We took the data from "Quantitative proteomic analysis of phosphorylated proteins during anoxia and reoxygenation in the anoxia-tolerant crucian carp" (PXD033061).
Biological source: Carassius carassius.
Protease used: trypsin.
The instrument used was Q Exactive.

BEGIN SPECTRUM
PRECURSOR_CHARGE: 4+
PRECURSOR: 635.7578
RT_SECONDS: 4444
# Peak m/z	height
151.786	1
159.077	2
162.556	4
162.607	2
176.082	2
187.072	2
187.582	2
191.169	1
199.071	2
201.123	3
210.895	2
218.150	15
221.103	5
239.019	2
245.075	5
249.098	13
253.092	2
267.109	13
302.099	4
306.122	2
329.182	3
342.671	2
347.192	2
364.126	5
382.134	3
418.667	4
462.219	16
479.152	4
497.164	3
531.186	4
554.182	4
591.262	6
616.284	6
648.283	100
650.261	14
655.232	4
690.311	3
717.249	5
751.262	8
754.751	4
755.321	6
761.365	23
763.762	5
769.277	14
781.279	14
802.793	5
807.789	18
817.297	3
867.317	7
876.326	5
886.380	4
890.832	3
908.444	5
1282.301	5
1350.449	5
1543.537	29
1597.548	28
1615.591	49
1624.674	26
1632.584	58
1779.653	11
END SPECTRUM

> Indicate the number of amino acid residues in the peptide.
22 residues long.

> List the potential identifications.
{"EHDDGTNFDYDHDAFLGEDEAK": "99%"}

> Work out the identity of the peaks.
- int. GT, 159.077
- int. DA, 187.072
- y2-NH3, 201.123
- y2, 218.150
- int. ED, 245.075
- b2-H2O, 249.098
- int. HD, 253.092
- b2, 267.109
- int. GED, 302.099
- y3-H2O, 329.182
- y3, 347.192
- b3-H2O, 364.126
- b3, 382.134
- y4, 462.219
- b4-H2O, 479.152
- b4, 497.164
- int. DYDH, 531.186
- b5, 554.182
- y5, 591.262
- y11++, 616.284
- y6, 648.283
- b6, 655.232
- b7-H2O, 751.262
- y13++, 755.321
- y7, 761.365
- b7, 769.277
- b13++, 781.279
- b14-H2O++, 807.789
- y15++, 886.380
- y8, 908.444
- b13-H2O, 1543.537
- y14, 1624.674
- b14, 1632.584
- b15, 1779.653

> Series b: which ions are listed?
b2, b3, b4, b5, b6, b7, b13, b14 and b15.

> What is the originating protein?
Calumenin-A-like (LOC113060455, A0A6P6LKT7, Carassius auratus), residues 40 to 61.

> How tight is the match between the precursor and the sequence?
The computed m/z is 635.7585; the error is therefore -1.1 ppm.

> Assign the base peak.
The ion observed at m/z 648.283 is y6. It represents the last 6 residues (GEDEAK), charge 1+.